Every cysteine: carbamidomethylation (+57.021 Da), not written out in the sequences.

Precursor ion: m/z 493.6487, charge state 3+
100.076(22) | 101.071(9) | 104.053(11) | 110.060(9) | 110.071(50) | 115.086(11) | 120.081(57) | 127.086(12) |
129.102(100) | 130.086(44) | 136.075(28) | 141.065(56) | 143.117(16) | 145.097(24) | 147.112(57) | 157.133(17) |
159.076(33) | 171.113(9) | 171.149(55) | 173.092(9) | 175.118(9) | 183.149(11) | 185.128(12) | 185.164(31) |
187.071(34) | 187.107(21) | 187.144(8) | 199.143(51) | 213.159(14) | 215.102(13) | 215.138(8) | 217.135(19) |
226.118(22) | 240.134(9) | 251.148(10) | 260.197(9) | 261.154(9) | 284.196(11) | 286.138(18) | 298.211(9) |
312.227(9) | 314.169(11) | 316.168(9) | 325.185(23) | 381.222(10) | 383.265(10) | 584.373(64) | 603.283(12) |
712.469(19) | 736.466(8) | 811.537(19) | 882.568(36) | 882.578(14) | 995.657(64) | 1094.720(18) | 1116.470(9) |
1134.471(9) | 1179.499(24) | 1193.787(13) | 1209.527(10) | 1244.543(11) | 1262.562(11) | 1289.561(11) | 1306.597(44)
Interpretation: ADVVVLAVKPQVIK (confidence 0.99)
Modified residues: none
Elemental formula: C69H123N17O18
Bonds covered: 10 of 13
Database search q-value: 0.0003
Observed mass: 1477.924 Da
Stretches of unproven order: A1-D2, P10-V12
Ion assignments:
101.071,immonium Q
129.102,y_1-H2O
130.086,y_1-NH3
147.112,y_1
159.076,a_2
187.071,b_2
260.197,y_2
284.196,int VLA
286.138,b_3
298.211,int VVV
312.227,int VVL
314.169,int DVV
325.185,int PQV
383.265,int VVLA
584.373,y_5
712.469,y_6
811.537,y_7
882.578,y_8
995.657,y_9
1094.720,y_10
1193.787,y_11

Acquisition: The enzyme used for digestion was trypsin. The experiment used Q Exactive as its mass spectrometer. These are deconvoluted peaks, so an ion of higher charge, the precursor included, can appear at its 1+ m/z.